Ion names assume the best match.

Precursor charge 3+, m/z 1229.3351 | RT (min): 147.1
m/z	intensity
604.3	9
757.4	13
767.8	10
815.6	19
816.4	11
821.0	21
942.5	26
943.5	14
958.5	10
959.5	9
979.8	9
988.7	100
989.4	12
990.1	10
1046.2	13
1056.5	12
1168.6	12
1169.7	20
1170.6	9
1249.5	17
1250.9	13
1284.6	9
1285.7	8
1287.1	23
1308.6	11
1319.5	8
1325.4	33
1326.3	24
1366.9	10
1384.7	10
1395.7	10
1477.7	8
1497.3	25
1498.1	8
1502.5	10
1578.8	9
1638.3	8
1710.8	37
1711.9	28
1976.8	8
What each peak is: y3 = 604.3, y5 = 815.6, y9 = 1308.6, y11^2+ = 767.8, y16^2+ = 988.7, y17^2+ = 1046.2, y23^2+ = 1366.9, y26^2+ = 1502.5, b9 = 1168.6, b11 = 1395.7, b14 = 1710.8, b13-NH3 = 1578.8, y5 isotope = 816.4, b14 isotope = 1711.9
Top hit: [+229.1629]-VIQLGTLVDNLTVDPATGDILAGC[+125.0477]HPNPMK[+229.1629]
Reliability: probable, 90%
Modified residues: a TMT 6/10/11-plex tag on the N-terminus, N-ethylmaleimide on C24 and a TMT 6/10/11-plex tag on K30
Chemical formula: C157[13C]8H271N39[15N]2O49S2
Precursor mass error: +5.7 ppm
Matched intensity: 44%
Cleavages seen: 10 of 29
Order taken from the database: V1-L4, G5-L7, V8-D9, N10-L11, T12-V13, P15-D19, A22-H25, P26-N27, P28-K30

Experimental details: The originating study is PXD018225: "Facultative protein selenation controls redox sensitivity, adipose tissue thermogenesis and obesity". Biological source: Mus musculus. The protease used was trypsin. Acquisition details: instrument LTQ Orbitrap Velos, fragmentation CID. The fragment scans are low resolution (about ±0.5 m/z).